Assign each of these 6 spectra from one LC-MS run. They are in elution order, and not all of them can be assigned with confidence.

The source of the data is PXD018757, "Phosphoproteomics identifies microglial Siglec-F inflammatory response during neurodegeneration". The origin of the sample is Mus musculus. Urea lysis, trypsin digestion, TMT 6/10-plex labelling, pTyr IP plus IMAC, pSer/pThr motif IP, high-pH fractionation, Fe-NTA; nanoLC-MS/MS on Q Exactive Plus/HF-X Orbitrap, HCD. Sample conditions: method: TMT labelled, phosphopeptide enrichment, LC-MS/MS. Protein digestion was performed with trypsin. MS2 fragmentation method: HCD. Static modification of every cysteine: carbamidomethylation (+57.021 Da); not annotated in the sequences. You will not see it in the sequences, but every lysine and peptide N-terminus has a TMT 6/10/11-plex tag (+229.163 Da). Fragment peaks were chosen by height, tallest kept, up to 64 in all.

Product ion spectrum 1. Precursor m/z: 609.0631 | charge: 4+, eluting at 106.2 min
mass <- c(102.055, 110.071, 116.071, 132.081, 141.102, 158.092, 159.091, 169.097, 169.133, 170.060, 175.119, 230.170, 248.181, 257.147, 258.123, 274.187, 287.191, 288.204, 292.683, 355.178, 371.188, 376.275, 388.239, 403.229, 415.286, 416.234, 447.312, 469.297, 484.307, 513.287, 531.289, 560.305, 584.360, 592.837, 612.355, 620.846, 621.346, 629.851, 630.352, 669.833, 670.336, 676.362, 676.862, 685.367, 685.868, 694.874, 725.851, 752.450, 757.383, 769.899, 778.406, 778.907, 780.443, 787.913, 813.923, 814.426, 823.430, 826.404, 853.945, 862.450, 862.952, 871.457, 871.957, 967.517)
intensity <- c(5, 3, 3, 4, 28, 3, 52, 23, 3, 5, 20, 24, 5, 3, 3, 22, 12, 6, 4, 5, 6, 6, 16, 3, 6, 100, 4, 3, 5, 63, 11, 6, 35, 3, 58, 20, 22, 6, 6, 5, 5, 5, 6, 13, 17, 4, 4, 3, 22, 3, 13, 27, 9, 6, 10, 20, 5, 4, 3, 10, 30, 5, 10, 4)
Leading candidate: GEPVPAWEGKS[+79.9663]PEQEVR
ID confidence: very strong
Cleavages seen: 11 of 16
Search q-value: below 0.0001
Protein match: Microtubule-associated protein 1A (Map1a, Q9QYR6)
Protein positions: 1638-1654
Explained peaks: y1 at 175.119 | y2 at 274.187 | y3 at 403.229 | y4 at 531.289 | y6 at 757.383 | y9^2+ at 669.833 | b1 at 287.191 | b2 at 416.234 | b3 at 513.287 | b4 at 612.355 | b6 at 780.443 | y1-NH3 at 158.092 | y7-H3PO4 at 826.404 | y9-H3PO4^2+ at 620.846 | y10-H3PO4^2+ at 685.367 | y11-H3PO4^2+ at 778.406 | y12-H3PO4^2+ at 813.923 | y13-H3PO4^2+ at 862.450 | a2 at 388.239 | a4 at 584.360 | a6 at 752.450 | int. PA-CO at 141.102 | int. PA at 169.097 | int. AW at 258.123 | int. PAW at 355.178 | int. GK at 415.286 | immonium E at 102.055 | immonium W at 159.091 | intact tag at 230.170 | y9-H3PO4^2+ M+1 at 621.346 | y9^2+ M+1 at 670.336 | y10-H3PO4^2+ M+1 at 685.868 | y12-H3PO4^2+ M+1 at 814.426

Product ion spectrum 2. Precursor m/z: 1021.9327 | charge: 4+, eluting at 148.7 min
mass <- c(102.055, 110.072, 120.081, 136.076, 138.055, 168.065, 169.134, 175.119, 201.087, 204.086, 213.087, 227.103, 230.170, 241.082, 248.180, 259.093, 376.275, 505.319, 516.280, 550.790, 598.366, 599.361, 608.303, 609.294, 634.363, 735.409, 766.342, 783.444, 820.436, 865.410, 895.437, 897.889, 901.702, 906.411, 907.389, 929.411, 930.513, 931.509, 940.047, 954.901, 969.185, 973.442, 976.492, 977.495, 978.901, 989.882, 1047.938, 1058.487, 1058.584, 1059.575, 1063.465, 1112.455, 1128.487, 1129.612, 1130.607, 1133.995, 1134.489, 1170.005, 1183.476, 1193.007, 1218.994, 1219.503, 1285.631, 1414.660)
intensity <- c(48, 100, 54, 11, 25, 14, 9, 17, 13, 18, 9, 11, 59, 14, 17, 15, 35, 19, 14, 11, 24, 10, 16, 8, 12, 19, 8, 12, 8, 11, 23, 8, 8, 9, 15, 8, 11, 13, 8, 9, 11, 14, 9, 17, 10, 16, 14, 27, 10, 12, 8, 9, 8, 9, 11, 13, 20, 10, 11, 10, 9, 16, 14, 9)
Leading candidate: MQSIARDS[+79.9663]DEGS[+79.9663]EEEFFDAHENLYCTEEK
ID confidence: moderate
Competing matches: MQS[+79.9663]IARDSDEGS[+79.9663]EEEFFDAHENLYCTEEK (very weak)
The site of the modification is ambiguous.
Protein match: Membrane-associated phosphatidylinositol transfer protein 2 (Pitpnm2, Q6ZPQ6)
Protein positions: 327-355
Explained peaks (first sequence): y1 at 376.275 | y2 at 505.319 | y3 at 634.363 | y4 at 735.409 | y5 at 895.437 | y8 at 1285.631 | y9 at 1414.660 | b7^2+ at 516.280 | b8-H3PO4^2+ at 550.790 | b9-H3PO4^2+ at 608.303 | immonium E at 102.055 | immonium H at 110.072 | immonium F at 120.081 | immonium Y at 136.076 | intact tag at 230.170

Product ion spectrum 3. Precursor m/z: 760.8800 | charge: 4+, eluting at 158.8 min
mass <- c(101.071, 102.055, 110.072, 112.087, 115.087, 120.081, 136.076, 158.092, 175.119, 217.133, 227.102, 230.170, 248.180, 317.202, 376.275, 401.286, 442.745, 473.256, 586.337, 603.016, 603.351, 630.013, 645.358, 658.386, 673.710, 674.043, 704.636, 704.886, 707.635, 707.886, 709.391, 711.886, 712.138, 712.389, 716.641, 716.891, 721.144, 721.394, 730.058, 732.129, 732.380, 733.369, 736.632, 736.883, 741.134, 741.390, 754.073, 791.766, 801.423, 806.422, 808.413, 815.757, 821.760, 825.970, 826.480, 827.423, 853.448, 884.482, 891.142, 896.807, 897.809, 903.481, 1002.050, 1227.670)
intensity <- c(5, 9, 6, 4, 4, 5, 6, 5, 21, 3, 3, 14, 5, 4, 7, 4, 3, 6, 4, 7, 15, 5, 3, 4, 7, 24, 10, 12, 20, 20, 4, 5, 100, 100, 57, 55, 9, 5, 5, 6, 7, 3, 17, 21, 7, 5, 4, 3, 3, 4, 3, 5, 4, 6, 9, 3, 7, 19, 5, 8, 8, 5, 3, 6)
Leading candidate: SS[+79.9663]SLGNS[+79.9663]PDRGPLRPFVPEQELLR
ID confidence: weak
Competing matches: SSS[+79.9663]LGNS[+79.9663]PDRGPLRPFVPEQELLR (very weak)
The site of the modification is ambiguous.
Protein match: Alpha-tubulin N-acetyltransferase 1 (Atat1, Q8K341)
Protein positions: 270-293
Explained peaks (first sequence): y1 at 175.119 | y3 at 401.286 | y5 at 658.386 | y7 at 884.482 | y7^2+ at 442.745 | y10 at 1227.670 | y14^2+ at 825.970 | y15^3+ at 603.016 | y17^3+ at 673.710 | b1 at 317.202 | y1-NH3 at 158.092 | b3-H3PO4 at 473.256 | b4-H3PO4 at 586.337 | immonium Q at 101.071 | immonium E at 102.055 | immonium R-NH3 at 112.087 | immonium F at 120.081 | intact tag at 230.170

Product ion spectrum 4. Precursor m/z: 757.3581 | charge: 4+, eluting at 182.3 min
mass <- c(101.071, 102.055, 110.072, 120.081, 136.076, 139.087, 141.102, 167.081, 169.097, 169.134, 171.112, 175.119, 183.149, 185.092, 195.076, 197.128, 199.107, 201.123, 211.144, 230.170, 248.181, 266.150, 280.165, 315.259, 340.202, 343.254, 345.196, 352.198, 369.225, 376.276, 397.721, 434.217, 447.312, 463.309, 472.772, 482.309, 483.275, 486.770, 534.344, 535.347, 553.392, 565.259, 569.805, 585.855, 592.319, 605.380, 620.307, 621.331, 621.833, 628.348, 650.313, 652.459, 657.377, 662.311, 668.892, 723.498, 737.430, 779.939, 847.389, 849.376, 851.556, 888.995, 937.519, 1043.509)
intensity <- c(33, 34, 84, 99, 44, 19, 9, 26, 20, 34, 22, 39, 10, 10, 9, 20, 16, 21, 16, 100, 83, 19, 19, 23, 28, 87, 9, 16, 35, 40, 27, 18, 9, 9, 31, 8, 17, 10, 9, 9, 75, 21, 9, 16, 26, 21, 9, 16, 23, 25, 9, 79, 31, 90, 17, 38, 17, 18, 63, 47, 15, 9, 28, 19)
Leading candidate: IPIVAQNSEEES[+79.9663]PLS[+79.9663]PVGQPMGMAR
ID confidence: very weak
Competing matches: IPIVAQNS[+79.9663]EEES[+79.9663]PLSPVGQPMGMAR (very weak); IPIVAQNS[+79.9663]EEESPLS[+79.9663]PVGQPMGMAR (very weak)
The site of the modification is ambiguous.
Protein match: Protein piccolo (Pclo, Q9QYX7)
Protein positions: 4279-4303
Explained peaks (first sequence): y1 at 175.119 | y4 at 434.217 | y5 at 565.259 | y6 at 662.311 | y8 at 847.389 | y10 at 1043.509 | b1 at 343.254 | b3 at 553.392 | b4 at 652.459 | b5 at 723.498 | b6 at 851.556 | a1 at 315.259 | immonium Q at 101.071 | immonium E at 102.055 | intact tag at 230.170

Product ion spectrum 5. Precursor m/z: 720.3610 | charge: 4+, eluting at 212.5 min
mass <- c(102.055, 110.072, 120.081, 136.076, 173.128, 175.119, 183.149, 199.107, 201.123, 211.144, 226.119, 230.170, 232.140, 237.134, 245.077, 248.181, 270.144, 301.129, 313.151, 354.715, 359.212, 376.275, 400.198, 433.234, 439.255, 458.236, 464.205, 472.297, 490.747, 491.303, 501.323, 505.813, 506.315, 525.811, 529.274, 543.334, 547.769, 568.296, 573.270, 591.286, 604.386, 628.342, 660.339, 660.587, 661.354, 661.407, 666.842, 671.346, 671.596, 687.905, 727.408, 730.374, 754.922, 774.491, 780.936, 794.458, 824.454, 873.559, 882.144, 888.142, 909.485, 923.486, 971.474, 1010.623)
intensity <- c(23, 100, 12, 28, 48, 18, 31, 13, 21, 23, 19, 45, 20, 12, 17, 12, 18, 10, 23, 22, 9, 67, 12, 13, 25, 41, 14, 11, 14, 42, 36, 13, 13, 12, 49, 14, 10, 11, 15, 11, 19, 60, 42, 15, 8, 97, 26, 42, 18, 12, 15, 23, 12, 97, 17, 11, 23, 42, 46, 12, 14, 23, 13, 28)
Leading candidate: TGLCS[+79.9663]PEDNSLTPLLDEVVAPEGR
ID confidence: strong
Cleavages seen: 10 of 23
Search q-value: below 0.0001
Protein match: Protein FAM171A2 (Fam171a2, A2A699)
Protein positions: 735-758
Explained peaks: y1 at 175.119 | y2 at 232.140 | y4 at 458.236 | y5 at 529.274 | y6 at 628.342 | y7 at 727.408 | y9 at 971.474 | y14^2+ at 754.922 | b3 at 501.323 | b4 at 661.354 | b5-H3PO4 at 730.374 | immonium E at 102.055 | intact tag at 230.170

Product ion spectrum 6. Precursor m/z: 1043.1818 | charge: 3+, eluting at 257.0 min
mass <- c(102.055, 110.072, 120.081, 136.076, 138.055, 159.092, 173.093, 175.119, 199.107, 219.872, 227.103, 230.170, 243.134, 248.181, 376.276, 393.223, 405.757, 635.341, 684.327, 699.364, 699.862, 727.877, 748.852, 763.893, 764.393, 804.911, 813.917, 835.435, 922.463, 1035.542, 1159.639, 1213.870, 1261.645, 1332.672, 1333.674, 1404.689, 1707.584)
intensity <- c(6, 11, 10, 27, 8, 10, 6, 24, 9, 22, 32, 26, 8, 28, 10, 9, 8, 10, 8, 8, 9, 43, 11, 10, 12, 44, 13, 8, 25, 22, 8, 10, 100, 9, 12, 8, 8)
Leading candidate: RLS[+79.9663]LESEGANEGATAAPELSALEEAFR
ID confidence: moderate
Competing matches: RLSLES[+79.9663]EGANEGATAAPELSALEEAFR (very weak)
The site of the modification is ambiguous.
Protein match: Tubulin polymerization-promoting protein (Tppp, Q7TQD2)
Protein positions: 29-55
Explained peaks (first sequence): y1 at 175.119 | y3 at 393.223 | y6 at 764.393 | y7 at 835.435 | y8 at 922.463 | y9 at 1035.542 | y11 at 1261.645 | y12 at 1332.672 | b5-H3PO4^2+ at 405.757 | b11-H3PO4^2+ at 699.364 | b12-H3PO4^2+ at 727.877 | b14-H3PO4^2+ at 813.917 | int. AT at 173.093 | int. PE-CO at 199.107 | int. PE at 227.103 | int. LE at 243.134 | immonium E at 102.055 | immonium F at 120.081 | intact tag at 230.170 | b11-H3PO4^2+ M+1 at 699.862 | y12 M+1 at 1333.674